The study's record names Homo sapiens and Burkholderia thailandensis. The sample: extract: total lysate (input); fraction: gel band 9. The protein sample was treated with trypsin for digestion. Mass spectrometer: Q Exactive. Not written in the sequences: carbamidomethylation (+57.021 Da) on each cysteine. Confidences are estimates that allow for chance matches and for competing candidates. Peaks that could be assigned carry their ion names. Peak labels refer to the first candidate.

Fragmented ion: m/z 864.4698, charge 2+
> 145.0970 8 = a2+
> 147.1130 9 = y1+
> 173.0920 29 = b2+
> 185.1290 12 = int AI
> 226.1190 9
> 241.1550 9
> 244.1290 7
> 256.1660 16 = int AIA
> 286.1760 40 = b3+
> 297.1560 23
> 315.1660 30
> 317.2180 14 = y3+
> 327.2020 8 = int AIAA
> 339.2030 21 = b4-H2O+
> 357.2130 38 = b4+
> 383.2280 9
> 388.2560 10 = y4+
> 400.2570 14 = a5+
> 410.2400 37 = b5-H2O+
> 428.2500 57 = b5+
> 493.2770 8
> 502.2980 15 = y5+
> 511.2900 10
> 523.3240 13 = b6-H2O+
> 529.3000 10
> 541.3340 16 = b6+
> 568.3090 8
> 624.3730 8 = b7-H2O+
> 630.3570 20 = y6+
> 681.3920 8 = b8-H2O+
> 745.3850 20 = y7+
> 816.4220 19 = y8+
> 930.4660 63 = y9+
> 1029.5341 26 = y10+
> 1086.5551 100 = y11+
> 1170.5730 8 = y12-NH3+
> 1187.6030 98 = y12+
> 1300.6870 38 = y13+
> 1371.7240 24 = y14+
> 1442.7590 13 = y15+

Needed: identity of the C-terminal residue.
That is lysine (K).

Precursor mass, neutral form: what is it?
Taking the proton mass 1.00728 off the m/z and then multiplying by 2 gives 1726.925 Da.

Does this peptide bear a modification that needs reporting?
No modifications to list.

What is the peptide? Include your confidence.
TAIAALTGVNADQNAGIK
Certainty: near certain
Alternative assignments: n/a

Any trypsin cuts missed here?
No, none.

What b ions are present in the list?
b2, b3, b4, b5 and b6.

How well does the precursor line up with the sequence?
The calculated m/z equals 864.4680; accordingly, the error equals +2.1 ppm.